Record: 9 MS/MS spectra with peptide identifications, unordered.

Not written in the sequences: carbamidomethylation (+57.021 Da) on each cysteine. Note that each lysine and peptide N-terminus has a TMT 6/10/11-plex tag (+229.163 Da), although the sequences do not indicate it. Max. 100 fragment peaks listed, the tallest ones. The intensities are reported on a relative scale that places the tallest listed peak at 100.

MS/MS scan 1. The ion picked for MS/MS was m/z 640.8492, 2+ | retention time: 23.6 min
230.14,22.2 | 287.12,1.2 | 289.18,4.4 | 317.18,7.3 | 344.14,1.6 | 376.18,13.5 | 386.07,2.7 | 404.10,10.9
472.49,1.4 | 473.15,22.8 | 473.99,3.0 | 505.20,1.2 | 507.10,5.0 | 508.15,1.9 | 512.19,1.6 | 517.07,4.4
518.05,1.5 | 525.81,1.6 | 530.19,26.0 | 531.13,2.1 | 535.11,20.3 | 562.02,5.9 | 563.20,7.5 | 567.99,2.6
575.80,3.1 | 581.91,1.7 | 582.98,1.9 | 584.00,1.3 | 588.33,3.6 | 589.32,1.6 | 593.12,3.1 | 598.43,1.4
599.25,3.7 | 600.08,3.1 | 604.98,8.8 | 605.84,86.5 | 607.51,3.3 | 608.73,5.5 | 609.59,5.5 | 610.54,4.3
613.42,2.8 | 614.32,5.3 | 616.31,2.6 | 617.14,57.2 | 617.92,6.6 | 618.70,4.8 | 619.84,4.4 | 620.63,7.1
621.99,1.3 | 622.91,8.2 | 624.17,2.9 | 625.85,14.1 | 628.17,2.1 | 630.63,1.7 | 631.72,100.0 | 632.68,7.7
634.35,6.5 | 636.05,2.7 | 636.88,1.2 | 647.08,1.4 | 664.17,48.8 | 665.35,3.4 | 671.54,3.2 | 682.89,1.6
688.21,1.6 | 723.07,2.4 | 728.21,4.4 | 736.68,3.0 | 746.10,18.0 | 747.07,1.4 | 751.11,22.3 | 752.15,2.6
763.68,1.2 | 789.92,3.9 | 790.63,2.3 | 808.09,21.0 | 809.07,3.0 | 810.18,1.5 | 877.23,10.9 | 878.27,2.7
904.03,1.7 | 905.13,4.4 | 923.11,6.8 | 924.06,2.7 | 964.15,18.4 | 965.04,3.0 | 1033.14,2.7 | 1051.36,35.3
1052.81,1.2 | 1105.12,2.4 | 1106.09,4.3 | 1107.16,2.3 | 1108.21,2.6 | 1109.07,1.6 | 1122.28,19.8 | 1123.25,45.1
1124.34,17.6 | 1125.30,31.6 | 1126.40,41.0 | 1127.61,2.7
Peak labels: y1 376.18, b2-H2O 386.07, b2 404.10, y2 473.15, y2 13C 473.99, a3 507.10, b3-H2O 517.07, b3-H2O 13C 518.05, y3 530.19, y3 13C 531.13, b3 535.11, y4-H2O 599.25, y4 617.14, parent-H2O 2+ 631.72, b4 664.17, b4 13C 665.35, y5-H2O 728.21, y5 746.10, y5 13C 747.07, b5 751.11, b5 13C 752.15, b6 808.09, b6 13C 809.07, y6 877.23, y6 13C 878.27, y7 964.15, y7 13C 965.04
Sequences that fit:
1) SSMESGPK: 99%
Chemical formula: C48[13C]8H95N11[15N]2O18S | Explained intensity: 45%

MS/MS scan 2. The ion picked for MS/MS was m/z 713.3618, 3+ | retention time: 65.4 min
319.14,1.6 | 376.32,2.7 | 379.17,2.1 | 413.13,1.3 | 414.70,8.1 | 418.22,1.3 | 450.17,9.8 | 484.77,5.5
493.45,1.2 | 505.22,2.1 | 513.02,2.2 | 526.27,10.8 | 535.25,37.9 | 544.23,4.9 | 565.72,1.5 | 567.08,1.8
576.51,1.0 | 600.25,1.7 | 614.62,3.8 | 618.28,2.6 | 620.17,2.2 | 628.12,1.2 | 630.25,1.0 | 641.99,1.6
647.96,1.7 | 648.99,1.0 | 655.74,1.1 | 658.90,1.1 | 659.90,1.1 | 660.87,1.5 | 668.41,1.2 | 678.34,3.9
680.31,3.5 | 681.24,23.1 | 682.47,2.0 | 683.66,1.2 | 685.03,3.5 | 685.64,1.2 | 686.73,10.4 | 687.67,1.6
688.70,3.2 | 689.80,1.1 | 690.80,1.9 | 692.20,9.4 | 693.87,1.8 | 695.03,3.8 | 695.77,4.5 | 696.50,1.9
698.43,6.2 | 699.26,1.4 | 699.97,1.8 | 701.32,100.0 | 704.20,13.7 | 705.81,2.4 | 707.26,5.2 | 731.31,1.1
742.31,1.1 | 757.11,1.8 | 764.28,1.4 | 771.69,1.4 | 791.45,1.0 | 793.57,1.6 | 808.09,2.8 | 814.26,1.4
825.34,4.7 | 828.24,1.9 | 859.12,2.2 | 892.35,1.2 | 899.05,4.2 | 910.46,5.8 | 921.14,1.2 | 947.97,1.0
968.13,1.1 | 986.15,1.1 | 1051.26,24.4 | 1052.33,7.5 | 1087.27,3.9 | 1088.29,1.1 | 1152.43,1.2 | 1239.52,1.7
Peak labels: b7 2+ 414.70, b8 2+ 450.17, y9 2+ 526.27, b10-H2O 2+ 535.25, b10 2+ 544.23, y11 2+ 620.17, b13 2+ 705.81, parent-H2O 3+ 707.26, y7-NH3 808.09, y7 825.34, b16 2+ 910.46, y9 1051.26, y9 13C 1052.33, b10 1087.27, b10 13C 1088.29
Sequences that fit:
1) GDNALGAASTPEPFYVGSR: 90%
Chemical formula: C91[13C]4H145N24[15N]O31 | Explained intensity: 32%

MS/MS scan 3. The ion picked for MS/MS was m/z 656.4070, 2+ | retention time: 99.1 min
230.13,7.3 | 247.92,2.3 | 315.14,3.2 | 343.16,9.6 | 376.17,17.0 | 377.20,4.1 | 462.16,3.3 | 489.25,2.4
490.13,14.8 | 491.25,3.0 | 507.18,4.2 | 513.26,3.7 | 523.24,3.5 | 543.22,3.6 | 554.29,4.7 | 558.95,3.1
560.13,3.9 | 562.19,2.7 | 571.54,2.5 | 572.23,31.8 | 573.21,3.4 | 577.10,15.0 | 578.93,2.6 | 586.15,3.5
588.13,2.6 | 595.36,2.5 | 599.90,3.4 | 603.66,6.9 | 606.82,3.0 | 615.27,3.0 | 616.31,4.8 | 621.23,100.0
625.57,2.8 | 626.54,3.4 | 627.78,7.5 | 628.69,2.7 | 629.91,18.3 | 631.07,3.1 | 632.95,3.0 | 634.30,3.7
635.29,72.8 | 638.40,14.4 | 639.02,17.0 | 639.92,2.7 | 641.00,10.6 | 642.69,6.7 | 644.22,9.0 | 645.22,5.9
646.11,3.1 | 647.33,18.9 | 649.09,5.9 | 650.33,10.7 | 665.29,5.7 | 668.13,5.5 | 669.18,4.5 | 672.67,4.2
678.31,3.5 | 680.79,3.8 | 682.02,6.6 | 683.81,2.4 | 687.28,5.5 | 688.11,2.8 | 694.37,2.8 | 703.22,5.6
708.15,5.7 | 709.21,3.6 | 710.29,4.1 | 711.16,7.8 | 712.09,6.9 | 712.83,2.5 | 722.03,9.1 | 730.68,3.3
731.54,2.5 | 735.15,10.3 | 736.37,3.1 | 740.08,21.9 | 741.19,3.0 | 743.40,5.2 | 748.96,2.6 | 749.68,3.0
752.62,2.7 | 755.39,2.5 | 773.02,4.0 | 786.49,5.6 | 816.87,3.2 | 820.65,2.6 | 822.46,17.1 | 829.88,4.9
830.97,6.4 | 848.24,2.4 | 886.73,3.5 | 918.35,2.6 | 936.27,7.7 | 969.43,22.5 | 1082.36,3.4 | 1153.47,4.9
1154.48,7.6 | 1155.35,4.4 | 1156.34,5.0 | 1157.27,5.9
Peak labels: a1 315.14, b1 343.16, y1 376.17, y1 13C 377.20, a2 462.16, b2 490.13, b2 13C 491.25, y3 572.23, y3 13C 573.21, b3 577.10, parent-H2O 2+ 647.33, y4 735.15, b4 740.08, b4 13C 741.19, y5 822.46, b6-H2O 918.35, b6 936.27, y6 969.43
Sequences that fit:
1) LFSYPVK: 95%
Chemical formula: C59[13C]8H104N10[15N]2O14 | Explained intensity: 27%

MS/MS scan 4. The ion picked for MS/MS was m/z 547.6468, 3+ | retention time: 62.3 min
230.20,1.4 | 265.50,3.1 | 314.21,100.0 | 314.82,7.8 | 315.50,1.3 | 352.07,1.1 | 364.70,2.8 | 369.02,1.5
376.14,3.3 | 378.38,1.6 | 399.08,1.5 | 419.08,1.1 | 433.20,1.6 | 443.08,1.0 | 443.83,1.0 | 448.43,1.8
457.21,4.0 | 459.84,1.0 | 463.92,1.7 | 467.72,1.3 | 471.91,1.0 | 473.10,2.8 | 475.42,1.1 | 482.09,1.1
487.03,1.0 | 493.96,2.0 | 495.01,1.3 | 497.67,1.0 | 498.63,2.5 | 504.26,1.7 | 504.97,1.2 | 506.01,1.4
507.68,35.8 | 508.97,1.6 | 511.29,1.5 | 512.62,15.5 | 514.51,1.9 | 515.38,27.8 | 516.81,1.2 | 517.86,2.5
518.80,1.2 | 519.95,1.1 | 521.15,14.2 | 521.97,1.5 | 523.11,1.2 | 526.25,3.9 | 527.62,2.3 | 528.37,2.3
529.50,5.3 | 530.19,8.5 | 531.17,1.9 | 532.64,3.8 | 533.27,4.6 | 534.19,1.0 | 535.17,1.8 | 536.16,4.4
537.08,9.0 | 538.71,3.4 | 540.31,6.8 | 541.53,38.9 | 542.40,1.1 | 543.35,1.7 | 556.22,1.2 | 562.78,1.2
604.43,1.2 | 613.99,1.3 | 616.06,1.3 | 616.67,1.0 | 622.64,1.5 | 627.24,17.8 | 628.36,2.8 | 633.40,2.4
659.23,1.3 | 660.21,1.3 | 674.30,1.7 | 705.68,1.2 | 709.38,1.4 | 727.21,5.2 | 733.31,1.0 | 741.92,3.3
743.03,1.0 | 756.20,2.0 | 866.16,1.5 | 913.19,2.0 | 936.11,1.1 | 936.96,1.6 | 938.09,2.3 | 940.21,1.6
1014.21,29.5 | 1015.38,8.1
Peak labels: y3 2+ 265.50, y4 2+ 314.21, y5 2+ 364.70, y1 376.14, b7 2+ 457.21, b8-H2O 2+ 498.63, b8 2+ 507.68, y3 530.19, y3 13C 531.17, parent-H2O 3+ 541.53, y4 627.24, y4 13C 628.36, b11 2+ 633.40, b7 913.19, b8 1014.21, b8 13C 1015.38
Sequences that fit:
1) GSLEPEATPPGK: 99%
Chemical formula: C67[13C]8H123N15[15N]2O23 | Explained intensity: 57%

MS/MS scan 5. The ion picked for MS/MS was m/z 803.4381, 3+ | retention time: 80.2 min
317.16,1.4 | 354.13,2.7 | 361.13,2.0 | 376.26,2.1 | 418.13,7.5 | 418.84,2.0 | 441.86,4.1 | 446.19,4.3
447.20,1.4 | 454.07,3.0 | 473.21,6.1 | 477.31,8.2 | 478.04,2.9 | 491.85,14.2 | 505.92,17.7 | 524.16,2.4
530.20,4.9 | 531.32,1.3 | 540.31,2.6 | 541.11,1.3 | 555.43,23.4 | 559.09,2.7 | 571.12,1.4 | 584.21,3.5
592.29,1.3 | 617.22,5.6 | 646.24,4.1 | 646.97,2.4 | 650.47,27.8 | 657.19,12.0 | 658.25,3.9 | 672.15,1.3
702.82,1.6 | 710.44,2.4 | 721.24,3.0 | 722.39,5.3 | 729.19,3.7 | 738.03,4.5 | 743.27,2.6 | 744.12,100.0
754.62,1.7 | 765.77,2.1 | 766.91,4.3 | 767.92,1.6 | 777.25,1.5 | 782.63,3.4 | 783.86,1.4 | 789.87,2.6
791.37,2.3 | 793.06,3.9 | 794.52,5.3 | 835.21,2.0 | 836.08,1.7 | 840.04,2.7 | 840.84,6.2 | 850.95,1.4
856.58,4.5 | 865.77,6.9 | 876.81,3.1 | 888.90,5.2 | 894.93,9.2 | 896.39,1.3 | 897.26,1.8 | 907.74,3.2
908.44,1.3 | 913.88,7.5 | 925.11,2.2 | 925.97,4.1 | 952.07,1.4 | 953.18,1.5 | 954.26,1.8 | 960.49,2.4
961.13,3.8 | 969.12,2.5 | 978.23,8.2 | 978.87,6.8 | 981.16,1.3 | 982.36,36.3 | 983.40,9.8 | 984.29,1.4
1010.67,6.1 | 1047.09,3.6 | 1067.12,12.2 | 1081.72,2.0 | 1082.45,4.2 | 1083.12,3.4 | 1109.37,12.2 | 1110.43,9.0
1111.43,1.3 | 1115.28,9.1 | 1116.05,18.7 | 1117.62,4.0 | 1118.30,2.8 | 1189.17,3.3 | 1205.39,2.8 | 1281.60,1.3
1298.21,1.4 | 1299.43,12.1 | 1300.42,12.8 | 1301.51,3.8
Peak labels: y4 446.19, y4 13C 447.20, b3 473.21, b9 2+ 477.31, b10 2+ 505.92, b11 2+ 555.43, y5 559.09, y13 2+ 650.47, b5 657.19, b5 13C 658.25, y7 729.19, b20 2+ 982.36, b11 1109.37, b11 13C 1110.43, y13 1299.43
Sequences that fit:
1) SGVALPGAAGVPADSEAGLLEAAR: 90%
Chemical formula: C101[13C]4H175N28[15N]O35 | Explained intensity: 30%

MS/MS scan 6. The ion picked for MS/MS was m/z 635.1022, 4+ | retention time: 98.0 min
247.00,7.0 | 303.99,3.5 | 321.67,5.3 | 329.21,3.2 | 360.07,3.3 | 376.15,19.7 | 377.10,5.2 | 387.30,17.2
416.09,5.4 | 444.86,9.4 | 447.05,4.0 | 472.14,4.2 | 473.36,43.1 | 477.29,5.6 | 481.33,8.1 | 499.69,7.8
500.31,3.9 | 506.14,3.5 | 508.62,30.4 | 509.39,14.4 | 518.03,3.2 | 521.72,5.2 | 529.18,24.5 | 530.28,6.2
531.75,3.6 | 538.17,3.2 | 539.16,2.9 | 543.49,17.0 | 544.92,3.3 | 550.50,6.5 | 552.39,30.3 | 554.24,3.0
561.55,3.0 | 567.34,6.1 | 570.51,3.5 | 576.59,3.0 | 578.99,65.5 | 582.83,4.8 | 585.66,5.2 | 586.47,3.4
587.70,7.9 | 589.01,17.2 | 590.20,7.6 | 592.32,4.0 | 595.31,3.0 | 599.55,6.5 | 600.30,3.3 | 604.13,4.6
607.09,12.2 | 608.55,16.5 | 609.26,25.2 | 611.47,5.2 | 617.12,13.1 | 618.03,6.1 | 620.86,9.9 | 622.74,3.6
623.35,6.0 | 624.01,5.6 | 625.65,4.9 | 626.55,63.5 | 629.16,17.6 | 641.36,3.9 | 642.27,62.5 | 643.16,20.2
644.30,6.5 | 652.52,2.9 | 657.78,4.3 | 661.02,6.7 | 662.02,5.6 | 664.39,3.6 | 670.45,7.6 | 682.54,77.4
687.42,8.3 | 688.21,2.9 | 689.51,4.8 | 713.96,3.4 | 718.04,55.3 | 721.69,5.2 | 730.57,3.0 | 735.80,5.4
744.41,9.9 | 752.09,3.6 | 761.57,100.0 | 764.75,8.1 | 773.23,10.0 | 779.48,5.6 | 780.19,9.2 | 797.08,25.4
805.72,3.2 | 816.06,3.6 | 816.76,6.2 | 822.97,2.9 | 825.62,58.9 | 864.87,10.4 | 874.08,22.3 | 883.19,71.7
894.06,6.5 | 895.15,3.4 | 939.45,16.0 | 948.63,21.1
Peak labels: b2 416.09, b6 2+ 444.86, y8 2+ or b7 2+ 473.36, b3 529.18, b3 13C 530.28, b9 2+ 552.39, y17 3+ 589.01, y11 2+ 609.26, b4 642.27, b4 13C 643.16, y12 2+ 682.54, y13 2+ 718.04, y14 2+ 761.57, b5 773.23, y15 2+ or b14 2+ 797.08, y16 2+ 825.62, y17 2+ 883.19, y18-H2O 2+ 939.45, y18 2+ 948.63
Sequences that fit:
1) SVLIMDGASAFGTIAIQLAHHR: 99%
Chemical formula: C110[13C]4H186N31[15N]O31S | Explained intensity: 51%

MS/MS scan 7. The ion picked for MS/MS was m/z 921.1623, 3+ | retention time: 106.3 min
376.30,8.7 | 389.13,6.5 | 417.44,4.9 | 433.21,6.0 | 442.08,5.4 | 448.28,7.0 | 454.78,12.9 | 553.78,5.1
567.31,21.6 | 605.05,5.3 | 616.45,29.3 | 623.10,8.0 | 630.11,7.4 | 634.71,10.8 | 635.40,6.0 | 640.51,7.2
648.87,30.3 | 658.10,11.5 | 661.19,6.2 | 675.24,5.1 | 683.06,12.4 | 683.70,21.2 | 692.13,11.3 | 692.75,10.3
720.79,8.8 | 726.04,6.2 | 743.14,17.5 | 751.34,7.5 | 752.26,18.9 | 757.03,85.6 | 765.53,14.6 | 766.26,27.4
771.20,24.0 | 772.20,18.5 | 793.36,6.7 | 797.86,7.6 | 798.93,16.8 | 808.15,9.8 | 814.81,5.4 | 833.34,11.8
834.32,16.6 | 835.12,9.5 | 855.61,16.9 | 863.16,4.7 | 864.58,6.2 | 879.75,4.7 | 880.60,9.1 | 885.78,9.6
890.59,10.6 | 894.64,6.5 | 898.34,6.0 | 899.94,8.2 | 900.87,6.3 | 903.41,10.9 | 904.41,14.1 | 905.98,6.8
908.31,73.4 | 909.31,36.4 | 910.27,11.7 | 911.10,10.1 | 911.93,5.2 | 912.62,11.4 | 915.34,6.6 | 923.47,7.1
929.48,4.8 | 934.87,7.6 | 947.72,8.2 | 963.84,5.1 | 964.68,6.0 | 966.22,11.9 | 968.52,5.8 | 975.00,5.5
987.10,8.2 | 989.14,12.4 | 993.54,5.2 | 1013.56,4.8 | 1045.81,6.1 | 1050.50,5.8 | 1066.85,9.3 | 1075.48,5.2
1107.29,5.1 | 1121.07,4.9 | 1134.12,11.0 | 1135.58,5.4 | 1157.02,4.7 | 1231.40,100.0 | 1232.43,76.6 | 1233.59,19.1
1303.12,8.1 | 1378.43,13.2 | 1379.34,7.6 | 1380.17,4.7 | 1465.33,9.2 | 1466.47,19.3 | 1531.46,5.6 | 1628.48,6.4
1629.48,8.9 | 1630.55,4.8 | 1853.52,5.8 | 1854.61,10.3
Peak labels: y3 389.13, b6 2+ 454.78, b8 2+ 567.31, y10 2+ 616.45, b9 2+ 648.87, b4 658.10, b10-NH3 2+ or b10-H2O 2+ 683.70, b10 2+ 692.13, b11 2+ 765.53, b5 771.20, y7-H2O 904.41, b6 908.31, b6 13C 909.31, b16 2+ 1050.50, y10 1231.40, y10 13C 1232.43, y11 1378.43, y11 13C 1379.34, y12 1465.33, y13 1628.48, y15 1853.52
Sequences that fit:
1) AFPLLHPQYSFPPDFLLCLTR: 99%
Chemical formula: C130[13C]4H198N29[15N]O31S | Explained intensity: 41%

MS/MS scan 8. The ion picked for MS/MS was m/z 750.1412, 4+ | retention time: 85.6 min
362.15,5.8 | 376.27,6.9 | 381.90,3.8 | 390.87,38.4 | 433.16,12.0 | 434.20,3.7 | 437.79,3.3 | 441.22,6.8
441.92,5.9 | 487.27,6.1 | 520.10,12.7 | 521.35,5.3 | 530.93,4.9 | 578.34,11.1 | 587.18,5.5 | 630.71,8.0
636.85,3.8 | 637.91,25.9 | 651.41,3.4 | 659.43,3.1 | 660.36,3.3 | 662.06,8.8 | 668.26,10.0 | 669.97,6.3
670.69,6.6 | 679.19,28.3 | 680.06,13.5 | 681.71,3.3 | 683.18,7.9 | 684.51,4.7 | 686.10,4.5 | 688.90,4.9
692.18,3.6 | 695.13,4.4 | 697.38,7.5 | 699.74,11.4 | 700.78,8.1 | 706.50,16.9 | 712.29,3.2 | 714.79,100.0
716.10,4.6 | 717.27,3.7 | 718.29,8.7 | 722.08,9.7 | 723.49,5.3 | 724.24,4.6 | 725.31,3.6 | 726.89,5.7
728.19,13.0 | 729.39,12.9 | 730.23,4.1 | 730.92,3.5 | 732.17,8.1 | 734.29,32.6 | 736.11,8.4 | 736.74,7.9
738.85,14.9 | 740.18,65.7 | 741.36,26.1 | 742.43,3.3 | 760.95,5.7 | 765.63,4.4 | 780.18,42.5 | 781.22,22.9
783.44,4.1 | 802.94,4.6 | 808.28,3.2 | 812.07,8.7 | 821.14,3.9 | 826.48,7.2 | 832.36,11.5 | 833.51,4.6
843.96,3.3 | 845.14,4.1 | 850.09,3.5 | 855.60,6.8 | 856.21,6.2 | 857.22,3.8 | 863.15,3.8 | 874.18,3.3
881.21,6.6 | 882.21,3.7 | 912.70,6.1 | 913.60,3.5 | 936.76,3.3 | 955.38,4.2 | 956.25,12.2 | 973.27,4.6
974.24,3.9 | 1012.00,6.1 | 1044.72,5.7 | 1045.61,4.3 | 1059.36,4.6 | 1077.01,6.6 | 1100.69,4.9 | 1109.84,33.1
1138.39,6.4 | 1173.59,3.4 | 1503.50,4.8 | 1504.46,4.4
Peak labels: y5 2+ 390.87, y2 433.16, y2 13C 434.20, y3 520.10, b11 2+ 637.91, b5 662.06, b12-H2O 2+ 679.19, y4 683.18, y5 780.18, y5 13C 781.22, y12 2+ 812.07, b14 2+ 832.36, b7 874.18, y6 881.21, y6 13C 882.21, b8-H2O 955.38, b8 973.27, b19 2+ 1109.84, b10 1173.59, b13 1503.50, b13 13C 1504.46
Sequences that fit:
1) GGCASVIVSLTTQCPQDLTPYSGK: 99%
Chemical formula: C123[13C]8H215N31[15N]2O42S2 | Explained intensity: 30%

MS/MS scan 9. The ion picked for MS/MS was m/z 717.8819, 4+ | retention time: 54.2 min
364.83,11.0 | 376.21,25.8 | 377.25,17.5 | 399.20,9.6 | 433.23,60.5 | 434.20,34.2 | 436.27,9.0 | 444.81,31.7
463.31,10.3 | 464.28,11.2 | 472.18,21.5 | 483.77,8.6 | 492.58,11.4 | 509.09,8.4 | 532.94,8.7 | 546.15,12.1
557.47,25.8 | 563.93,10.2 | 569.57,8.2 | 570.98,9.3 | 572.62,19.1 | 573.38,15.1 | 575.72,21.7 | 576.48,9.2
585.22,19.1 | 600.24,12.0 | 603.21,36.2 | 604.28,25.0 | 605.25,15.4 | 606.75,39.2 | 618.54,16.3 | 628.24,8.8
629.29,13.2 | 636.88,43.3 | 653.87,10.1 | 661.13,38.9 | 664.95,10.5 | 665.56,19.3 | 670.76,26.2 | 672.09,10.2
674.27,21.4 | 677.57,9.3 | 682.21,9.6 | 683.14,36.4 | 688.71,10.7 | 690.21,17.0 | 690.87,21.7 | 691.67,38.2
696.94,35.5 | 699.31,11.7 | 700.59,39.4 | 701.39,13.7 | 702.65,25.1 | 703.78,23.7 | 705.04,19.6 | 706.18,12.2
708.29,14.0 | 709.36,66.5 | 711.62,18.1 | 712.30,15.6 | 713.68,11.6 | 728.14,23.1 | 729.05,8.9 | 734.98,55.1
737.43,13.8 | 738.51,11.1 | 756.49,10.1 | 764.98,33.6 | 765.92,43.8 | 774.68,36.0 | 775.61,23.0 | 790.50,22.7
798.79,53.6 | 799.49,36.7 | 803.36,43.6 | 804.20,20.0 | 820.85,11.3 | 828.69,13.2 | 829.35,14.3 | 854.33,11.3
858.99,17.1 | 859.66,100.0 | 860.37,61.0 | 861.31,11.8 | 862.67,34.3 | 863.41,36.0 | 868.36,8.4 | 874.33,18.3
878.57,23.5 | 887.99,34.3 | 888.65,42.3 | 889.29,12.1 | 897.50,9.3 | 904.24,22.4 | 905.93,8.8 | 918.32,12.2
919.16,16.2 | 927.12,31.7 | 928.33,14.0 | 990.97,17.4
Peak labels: y1 376.21, b3 600.24, y15 3+ 661.13, y11 2+ 734.98, b10 2+ 764.98, y12 2+ 798.79, y13 2+ 863.41, b12 2+ 878.57, y14 2+ 927.12
Sequences that fit:
1) LEQQCQQQQQQVEGLTHSLK: 99%
Chemical formula: C115[13C]8H204N34[15N]2O40S | Explained intensity: 14%

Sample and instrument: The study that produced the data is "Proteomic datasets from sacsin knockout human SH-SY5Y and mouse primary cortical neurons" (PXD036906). In terms of species, the sample is from Mus musculus. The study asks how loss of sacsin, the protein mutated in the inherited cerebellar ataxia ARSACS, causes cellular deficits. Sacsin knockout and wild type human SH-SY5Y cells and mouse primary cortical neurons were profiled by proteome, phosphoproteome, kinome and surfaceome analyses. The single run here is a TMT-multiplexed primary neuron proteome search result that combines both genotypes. The digesting enzyme was trypsin. MS2 fragmentation method: CID. Expect fragment mass errors of up to 0.5 m/z.